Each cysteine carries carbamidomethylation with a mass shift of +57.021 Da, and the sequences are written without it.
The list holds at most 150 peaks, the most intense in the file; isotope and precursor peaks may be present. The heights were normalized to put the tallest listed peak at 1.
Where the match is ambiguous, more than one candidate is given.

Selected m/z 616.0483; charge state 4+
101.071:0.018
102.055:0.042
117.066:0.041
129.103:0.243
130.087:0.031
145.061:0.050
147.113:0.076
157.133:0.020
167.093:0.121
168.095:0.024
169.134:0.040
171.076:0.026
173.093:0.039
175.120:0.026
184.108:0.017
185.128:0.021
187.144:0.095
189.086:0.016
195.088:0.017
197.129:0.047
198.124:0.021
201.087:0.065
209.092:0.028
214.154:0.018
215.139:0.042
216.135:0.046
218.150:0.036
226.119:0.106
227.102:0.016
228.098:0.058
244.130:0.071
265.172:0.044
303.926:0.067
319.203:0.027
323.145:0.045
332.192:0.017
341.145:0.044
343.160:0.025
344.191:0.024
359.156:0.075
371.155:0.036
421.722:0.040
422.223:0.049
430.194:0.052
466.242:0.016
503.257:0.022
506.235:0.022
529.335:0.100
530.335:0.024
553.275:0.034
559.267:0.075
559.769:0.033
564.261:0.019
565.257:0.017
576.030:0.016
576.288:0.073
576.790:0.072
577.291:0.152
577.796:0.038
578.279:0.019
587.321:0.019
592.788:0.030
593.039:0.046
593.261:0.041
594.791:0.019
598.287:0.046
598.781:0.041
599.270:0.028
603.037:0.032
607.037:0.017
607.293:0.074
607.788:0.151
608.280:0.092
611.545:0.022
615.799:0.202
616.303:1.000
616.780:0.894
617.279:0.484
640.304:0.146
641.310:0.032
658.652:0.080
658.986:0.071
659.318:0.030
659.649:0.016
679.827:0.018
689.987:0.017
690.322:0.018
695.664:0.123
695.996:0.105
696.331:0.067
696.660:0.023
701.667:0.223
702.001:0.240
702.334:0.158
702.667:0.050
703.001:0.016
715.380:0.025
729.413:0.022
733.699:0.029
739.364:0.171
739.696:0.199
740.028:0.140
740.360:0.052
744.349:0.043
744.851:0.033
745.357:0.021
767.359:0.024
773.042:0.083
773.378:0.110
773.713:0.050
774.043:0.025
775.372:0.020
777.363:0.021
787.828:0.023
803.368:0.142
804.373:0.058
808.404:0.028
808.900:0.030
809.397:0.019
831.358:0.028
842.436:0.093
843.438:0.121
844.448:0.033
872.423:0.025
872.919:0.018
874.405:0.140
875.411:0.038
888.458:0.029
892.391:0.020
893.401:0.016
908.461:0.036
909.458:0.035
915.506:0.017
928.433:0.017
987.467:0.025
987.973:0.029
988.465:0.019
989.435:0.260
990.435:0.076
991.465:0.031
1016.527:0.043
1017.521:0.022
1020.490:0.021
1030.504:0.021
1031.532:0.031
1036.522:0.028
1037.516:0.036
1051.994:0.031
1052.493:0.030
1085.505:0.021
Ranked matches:
* GSTIETEQKEDRNEDAEPITAK	99%
Mods: none | Molecular formula: C100H165N29O43 | Precursor error: +1.0 ppm | Share of listed intensity explained: 30% | Cleavages seen: 13 of 21 | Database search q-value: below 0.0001 | Protein: Protein enabled homolog (Enah, Q03173) | Location: 694-715 | Protein's organism: Mus musculus | Order taken from the database: G1-S2, T6-E7, D11-D15, A16-E17, P18-I19
Fragment ions: 129.10: y1-H2O; 702.00: y18 3+ M+1; 701.67: y18 3+; 739.70: y19 3+ M+1; 739.36: y19 3+; 702.33: y18 3+ M+2; 740.03: y19 3+ M+2; 773.38: y20 3+ M+1; 529.34: y5; 773.04: y20 3+; 658.65: y17 3+; 147.11: y1; 359.16: int(TEQ); 658.99: y17 3+ M+1; 228.10: b3-H2O; 740.36: y19 3+ M+3; 145.06: b2; 773.71: y20 3+ M+2; 702.67: y18 3+ M+3; 265.17: y5 2+; 341.15: int(TEQ-H2O); 744.35: y13 2+; 102.06: imm E; 117.07: a2; 218.15: y2; 744.85: y13 2+ M+1; 1051.99: y18 2+; 130.09: y1-NH3; 659.32: y17 3+ M+2; 1052.49: y18 2+ M+1; 808.90: y14 2+ M+1; 987.97: y17 2+ M+1; 808.40: y14 2+; 319.20: y3; 872.42: y15 2+; 987.47: y17 2+; 774.04: y20 3+ M+3; 530.34: y5 M+1; 729.41: y7; 611.55: prec-H2O 4+; 1085.51: b10-H2O; 745.36: y13 2+ M+2; 809.40: y14 2+ M+2; 101.07: imm Q; 872.92: y15 2+ M+1; 679.83: y12 2+; 928.43: y16-NH3 2+; 659.65: y17 3+ M+3

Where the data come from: Derived from Mus musculus. Proximal and distal colonic epithelium of healthy wild-type mice were compared using a combined metabolomics, lipidomics and proteomics workflow. Each colon region was sampled from four mice in three biopsies each. The proteomics data are label-free. The sample: genotype: wild type; health: healthy. Enzyme: trypsin. Recorded with HCD fragmentation (instrument: Q Exactive HF-X).